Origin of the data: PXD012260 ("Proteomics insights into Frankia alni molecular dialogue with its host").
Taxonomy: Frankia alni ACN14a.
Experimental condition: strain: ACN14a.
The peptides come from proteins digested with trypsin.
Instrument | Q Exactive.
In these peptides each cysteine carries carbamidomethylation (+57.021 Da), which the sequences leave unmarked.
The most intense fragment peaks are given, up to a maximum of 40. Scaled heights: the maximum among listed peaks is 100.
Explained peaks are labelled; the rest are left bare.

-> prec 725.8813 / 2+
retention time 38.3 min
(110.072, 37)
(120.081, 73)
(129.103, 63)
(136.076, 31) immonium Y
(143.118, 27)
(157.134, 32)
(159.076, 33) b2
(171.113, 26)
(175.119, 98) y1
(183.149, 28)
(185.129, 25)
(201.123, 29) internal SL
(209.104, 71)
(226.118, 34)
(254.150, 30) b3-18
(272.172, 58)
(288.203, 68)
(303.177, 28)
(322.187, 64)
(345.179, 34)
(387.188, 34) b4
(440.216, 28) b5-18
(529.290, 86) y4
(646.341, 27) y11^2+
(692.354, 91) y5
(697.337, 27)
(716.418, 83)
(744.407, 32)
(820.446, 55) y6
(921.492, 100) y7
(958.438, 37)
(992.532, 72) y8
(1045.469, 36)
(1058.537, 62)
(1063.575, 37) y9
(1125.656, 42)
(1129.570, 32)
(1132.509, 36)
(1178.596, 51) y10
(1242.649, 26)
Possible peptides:
1. ASLDAATKYPWAR via the M+1 peak (0.90)
Mods: none
Formula: C66H100N18O19
Theoretical neutral mass: 1448.7412 Da
Bonds covered: 9 of 12
Precursor neutral mass: 1449.748 Da (M+1 peak)
Residues whose order the peaks leave open: A1-S2, P10-A12